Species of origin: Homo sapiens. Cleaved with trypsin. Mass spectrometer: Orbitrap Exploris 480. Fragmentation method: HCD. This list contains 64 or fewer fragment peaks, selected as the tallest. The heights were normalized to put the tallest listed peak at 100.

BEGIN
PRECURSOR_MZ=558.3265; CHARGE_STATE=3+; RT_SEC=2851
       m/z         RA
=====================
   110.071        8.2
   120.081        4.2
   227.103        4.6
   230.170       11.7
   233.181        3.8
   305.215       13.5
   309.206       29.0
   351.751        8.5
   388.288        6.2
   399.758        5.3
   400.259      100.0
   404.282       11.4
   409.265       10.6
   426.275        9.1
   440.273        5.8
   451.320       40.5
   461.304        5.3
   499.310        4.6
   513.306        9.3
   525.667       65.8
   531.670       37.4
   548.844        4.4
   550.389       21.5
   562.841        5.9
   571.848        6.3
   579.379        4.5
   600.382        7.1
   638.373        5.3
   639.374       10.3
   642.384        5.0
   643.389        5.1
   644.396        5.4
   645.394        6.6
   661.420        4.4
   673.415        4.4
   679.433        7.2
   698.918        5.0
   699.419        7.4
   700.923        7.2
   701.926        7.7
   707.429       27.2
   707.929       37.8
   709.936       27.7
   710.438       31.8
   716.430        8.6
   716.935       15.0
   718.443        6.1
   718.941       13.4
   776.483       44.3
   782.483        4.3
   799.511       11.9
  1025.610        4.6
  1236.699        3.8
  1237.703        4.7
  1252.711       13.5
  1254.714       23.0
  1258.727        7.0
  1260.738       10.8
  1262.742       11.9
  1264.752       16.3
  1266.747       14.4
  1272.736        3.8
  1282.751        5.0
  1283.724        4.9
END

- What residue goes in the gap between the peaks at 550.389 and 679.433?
  The gap comes to 129.044. The residue that fits is glutamate (E), residue mass 129.043.

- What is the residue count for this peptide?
  The peptide has 9 residues.

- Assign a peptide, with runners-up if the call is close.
  [TMTpro]-VGRLS[Phospho]PEVK[TMTpro] (99%)

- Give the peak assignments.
  451.32 is y1, 550.39 is y2, 679.43 is y3, 776.48 is y4, 404.28 is b1, 461.30 is b2, 309.21 is b3(2+), 661.42 is y3-H2O, 600.38 is b3-NH3, 799.51 is b5-H3PO4, 400.26 is b5-H3PO4(2+), 1025.61 is b7-H3PO4, 513.31 is b7-H3PO4(2+), 562.84 is b8-H3PO4(2+), 525.67 is p-H3PO4(3+), 227.10 is int. PE, 305.22 is whole tag

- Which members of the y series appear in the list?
  y1, y2, y3 and y4.

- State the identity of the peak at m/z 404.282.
  At m/z 404.282 the ion is b1, which denotes the first residue (V), charge 1+.

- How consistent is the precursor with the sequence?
  Calculated m/z: 558.3263; error: +0.4 ppm.

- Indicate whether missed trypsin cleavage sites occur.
  Yes: after R3 (1 in all).